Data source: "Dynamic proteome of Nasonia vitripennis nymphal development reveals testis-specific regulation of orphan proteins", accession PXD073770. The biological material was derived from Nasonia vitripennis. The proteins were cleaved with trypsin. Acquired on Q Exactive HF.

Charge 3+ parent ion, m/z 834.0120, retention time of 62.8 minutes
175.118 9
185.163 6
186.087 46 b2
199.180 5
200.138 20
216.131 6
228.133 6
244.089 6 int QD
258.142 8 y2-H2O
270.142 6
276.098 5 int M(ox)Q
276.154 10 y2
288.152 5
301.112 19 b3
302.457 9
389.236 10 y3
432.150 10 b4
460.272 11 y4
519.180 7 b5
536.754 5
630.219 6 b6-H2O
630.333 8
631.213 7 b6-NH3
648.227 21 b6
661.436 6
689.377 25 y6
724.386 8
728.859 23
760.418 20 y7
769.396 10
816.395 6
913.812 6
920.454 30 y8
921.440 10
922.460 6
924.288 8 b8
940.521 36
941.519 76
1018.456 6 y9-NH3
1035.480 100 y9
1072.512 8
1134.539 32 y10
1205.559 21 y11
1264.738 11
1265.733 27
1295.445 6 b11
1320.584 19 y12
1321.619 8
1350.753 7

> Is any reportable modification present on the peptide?
Yes, the peptide is modified: oxidation on M8 and carbamidomethylation on C15.

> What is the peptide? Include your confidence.
1) NADMSEEM(ox)QQDAVDC(cam)ATQALEK (very high)

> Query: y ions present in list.
y2, y3, y4, y6, y7, y8, y9, y10, y11 and y12.